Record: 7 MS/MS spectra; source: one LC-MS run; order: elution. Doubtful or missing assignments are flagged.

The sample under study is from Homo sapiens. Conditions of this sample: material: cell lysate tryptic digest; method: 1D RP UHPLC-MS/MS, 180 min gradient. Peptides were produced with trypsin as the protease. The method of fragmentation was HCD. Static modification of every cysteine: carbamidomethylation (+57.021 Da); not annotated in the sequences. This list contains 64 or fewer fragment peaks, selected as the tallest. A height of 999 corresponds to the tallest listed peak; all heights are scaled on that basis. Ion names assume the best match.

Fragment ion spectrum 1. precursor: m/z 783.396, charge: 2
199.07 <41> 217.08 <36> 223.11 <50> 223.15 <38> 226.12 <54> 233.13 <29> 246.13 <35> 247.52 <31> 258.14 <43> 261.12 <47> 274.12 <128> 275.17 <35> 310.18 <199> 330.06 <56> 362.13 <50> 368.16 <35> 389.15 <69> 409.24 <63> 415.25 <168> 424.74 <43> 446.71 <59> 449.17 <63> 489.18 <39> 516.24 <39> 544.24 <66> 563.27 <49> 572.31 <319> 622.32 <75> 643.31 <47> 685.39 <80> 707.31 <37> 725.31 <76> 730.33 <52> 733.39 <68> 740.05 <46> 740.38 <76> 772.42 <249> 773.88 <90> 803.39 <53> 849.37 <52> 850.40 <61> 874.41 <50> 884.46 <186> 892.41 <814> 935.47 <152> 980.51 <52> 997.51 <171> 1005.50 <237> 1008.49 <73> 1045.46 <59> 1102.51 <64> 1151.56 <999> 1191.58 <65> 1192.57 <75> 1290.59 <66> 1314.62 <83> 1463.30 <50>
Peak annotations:
y2 310.18
y3 409.24
y4 572.31
y5 685.39
y6 772.42
y9 1151.56
y8-NH3 1005.50
Best hit: (carb)-SRKESYSIYVYK
Estimated confidence: 0.98
Not ruled out: none
PTMs: carbamylation on the N-terminus

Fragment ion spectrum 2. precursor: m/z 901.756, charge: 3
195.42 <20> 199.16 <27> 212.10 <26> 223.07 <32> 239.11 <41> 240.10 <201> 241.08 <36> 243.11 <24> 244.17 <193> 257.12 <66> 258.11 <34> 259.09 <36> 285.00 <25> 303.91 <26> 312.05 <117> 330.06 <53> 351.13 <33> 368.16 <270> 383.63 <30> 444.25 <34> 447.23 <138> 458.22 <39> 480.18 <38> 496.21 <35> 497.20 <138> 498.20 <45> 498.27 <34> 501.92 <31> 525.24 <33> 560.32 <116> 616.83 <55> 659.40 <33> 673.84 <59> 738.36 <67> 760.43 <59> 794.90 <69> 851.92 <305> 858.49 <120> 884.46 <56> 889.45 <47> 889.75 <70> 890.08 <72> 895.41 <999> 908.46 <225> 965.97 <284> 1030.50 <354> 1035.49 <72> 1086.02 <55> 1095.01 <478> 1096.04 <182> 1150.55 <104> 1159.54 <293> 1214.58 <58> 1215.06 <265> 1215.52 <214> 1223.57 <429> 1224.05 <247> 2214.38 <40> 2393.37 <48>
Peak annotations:
y5 447.23
y6 560.32
y8 760.43
y13^2 673.84
y14^2 738.36
y15^2 794.90
y16^2 851.92
y17^2 908.46
y18^2 965.97
y19^2 1030.50
y20^2 1095.01
y21^2 1159.54
y22^2 1223.57
b2 257.12
y20-H2O^2 1086.02
y21-H2O^2 1150.55
y22-H2O^2 1214.58
y22-NH3^2 1215.06
b2-H2O 239.11
b2-NH3 240.10
b3-NH3 368.16
b4-H2O 496.21
b4-NH3 497.20
precursor-H2O^3 895.41
int EE-H2O 241.08
int QE 258.11
int EE 259.09
Best hit: QQQEEEDLNLEDRGEETVLGGGTR isolated at M+1
Estimated confidence: 0.80
Not ruled out: Q(deam)QQEEEDLNLEDRGEETVLGGGTR [0.05]
Organism: Homo sapiens

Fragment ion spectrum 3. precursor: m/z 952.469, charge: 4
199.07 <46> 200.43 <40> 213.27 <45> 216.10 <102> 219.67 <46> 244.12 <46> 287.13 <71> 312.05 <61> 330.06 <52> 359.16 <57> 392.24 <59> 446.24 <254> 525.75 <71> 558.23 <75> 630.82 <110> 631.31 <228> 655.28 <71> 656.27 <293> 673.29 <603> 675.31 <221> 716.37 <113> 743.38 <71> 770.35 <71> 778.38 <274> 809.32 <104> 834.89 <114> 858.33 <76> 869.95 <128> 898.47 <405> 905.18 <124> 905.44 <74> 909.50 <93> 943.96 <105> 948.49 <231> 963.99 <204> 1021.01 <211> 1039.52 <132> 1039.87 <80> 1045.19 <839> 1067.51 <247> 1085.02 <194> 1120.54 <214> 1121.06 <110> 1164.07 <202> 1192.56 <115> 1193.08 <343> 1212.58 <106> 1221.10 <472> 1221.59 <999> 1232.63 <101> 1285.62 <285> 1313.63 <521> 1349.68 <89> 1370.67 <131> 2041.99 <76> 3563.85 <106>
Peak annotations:
y4 446.24
y6 631.31
y7 778.38
y9 948.49
y12^2 630.82
y15^2 743.38
y17^2 869.95
y18^2 898.47
y19^2 963.99
y20^2 1021.01
y21^2 1085.02
y22^2 1120.54
y23^2 1164.07
y25^2 1221.10
y27^2 1313.63
y32^3 1045.19
b2 216.10
b3 287.13
b7 673.29
b8 770.35
b11 1067.51
y14-H2O 1370.67
y25-NH3^2 1212.58
b2-NH3 199.07
b7-H2O 655.28
b7-NH3 656.27
a11 1039.52
Best hit: SQASGNQPPSILGQGGSAQNMGPRPGAPSQGLFGQPSSR isolated at M+1
Estimated confidence: 0.85
Not ruled out: anything else [0.15]
PTMs: none | Organism: Homo sapiens

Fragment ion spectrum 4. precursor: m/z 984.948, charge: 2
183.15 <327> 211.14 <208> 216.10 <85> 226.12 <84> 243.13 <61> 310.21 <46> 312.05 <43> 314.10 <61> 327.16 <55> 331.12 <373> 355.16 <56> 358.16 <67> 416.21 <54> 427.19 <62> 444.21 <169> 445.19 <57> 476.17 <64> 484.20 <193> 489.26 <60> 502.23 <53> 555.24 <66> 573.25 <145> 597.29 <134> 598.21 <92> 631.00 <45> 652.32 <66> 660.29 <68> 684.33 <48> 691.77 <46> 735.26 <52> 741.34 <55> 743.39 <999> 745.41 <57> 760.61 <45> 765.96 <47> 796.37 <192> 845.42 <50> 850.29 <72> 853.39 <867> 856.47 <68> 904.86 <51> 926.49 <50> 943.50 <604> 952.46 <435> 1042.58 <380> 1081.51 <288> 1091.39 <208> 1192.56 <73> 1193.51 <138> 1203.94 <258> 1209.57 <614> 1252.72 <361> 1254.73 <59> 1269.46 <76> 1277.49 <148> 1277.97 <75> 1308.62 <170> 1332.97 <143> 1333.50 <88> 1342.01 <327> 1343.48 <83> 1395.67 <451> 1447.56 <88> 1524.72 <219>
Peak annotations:
y3 489.26
y4 652.32
y6 796.37
y7 853.39
y8 952.46
y9 1081.51
y10 1209.57
y11 1308.62
y12 1395.67
y13 1524.72
b2 216.10
b3 331.12
b4 444.21
b5 573.25
b6 660.29
b3-NH3 314.10
b4-NH3 427.19
b5-H2O 555.24
b7-H2O 741.34
a4 416.21
int LE 243.13
int DLE 358.16
int DLES 445.19
Best hit: SQDLESVQEVGGSYWQR isolated at M+1
Estimated confidence: 0.90
Not ruled out: none
PTMs: none | Organism: Homo sapiens

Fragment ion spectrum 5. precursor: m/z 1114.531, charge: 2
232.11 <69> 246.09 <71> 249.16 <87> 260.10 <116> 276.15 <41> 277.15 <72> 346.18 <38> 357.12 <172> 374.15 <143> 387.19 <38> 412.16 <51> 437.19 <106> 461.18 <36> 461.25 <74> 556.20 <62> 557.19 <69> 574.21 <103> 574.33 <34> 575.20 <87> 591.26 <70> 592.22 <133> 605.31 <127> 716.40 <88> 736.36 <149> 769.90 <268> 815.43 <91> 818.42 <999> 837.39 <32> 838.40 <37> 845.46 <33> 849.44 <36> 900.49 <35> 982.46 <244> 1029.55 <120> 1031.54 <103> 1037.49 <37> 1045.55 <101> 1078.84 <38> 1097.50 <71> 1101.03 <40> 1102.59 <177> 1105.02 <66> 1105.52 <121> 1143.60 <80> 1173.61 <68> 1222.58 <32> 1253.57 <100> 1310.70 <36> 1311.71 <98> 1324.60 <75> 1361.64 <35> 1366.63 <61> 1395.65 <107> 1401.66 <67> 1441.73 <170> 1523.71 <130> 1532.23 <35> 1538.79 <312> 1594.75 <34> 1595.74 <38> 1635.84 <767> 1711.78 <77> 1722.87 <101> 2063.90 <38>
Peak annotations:
y2 276.15
y5 605.31
y6 736.36
y7 849.44
y9 1045.55
y10 1102.59
y11 1173.61
y14 1441.73
y15 1538.79
y15^2 769.90
y16 1635.84
y16^2 818.42
y17 1722.87
b2 260.10
b3 374.15
b5 592.22
y3-H2O 387.19
b3-NH3 357.12
b5-H2O 574.21
b5-NH3 575.20
b20-NH3 2063.90
a2 232.11
precursor-H2O^2 1105.02
precursor-NH3^2 1105.52
int MN 246.09
Best hit: QMNMSPPPGNAGPVIMSIEEK isolated at M+1
Estimated confidence: 0.90
Not ruled out: none
PTMs: none | Organism: Homo sapiens

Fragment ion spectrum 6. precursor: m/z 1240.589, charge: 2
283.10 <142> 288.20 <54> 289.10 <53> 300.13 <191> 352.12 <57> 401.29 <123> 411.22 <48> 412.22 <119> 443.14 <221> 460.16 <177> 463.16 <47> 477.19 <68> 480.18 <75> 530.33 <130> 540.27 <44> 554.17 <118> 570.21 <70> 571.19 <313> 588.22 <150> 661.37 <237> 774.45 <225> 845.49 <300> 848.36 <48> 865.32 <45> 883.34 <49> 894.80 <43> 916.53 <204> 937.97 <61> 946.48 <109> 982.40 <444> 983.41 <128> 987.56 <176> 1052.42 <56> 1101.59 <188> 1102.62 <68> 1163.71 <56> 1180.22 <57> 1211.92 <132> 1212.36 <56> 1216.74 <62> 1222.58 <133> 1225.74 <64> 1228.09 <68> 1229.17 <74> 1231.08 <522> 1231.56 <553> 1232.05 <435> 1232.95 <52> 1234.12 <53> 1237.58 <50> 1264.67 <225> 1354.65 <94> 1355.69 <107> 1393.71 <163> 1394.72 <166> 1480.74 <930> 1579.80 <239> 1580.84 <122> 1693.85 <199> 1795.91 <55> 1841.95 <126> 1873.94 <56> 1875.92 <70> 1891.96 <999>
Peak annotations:
y2 288.20
y3 401.29
y4 530.33
y5 661.37
y6 774.45
y7 845.49
y8 916.53
y9 987.56
y10 1101.59
y11 1264.67
y12 1393.71
y13 1480.74
y14 1579.80
y15 1693.85
y17 1891.96
y17^2 946.48
b3 300.13
b4 460.16
b5 588.22
y17-H2O 1873.94
y17-NH3^2 937.97
b3-NH3 283.10
b4-NH3 443.14
b5-H2O 570.21
b5-NH3 571.19
b8-NH3 883.34
b9-NH3 982.40
precursor-H2O^2 1231.08
precursor-NH3^2 1231.56
int CQ 289.10
int PTNV 412.22
y12 M+1 1394.72
Best hit: QGNCQPTNVSEYNAAALMELLR isolated at M+1
Estimated confidence: 0.90
Not ruled out: none
PTMs: only the fixed ones | Organism: Homo sapiens

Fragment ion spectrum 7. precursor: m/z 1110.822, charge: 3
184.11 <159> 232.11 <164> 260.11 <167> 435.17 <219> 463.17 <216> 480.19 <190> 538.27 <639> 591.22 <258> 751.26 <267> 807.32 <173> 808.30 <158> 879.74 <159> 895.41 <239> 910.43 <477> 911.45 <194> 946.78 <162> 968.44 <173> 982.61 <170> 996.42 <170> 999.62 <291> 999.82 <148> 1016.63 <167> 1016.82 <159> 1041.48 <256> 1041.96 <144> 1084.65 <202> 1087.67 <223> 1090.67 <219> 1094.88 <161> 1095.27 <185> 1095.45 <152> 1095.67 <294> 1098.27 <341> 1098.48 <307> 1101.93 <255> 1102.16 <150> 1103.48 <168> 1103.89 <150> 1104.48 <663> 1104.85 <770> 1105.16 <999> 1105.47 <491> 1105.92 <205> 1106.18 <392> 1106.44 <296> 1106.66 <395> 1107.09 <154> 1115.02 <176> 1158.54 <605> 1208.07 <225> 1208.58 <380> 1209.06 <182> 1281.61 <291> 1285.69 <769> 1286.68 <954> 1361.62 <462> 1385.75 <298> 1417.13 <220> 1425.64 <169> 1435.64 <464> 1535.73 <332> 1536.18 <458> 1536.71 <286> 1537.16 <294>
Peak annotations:
y4 538.27
y7 895.41
y12 1435.64
y15^2 910.43
y17^2 1041.48
y18^2 1115.02
y19^2 1158.54
y20^2 1208.07
y21^2 1281.61
y22^2 1361.62
y23^2 1425.64
b2 260.11
b4 480.19
y23-NH3^2 1417.13
b4-NH3 463.17
b5-NH3 591.22
b6-NH3 751.26
b8-H2O 996.42
a2 232.11
precursor-H2O^3 1104.48
y20^2 M+1 1208.58
Best hit: QMGYQCFVSFFDLRDPSQIDNNEPYMK isolated at M+1
Estimated confidence: 0.40
Not ruled out: QMGYQ(deam)CFVSFFDLRDPSQIDNNEPYMK [0.35]; Q(deam)MGYQCFVSFFDLRDPSQIDNNEPYMK [0.15]
Organism: Homo sapiens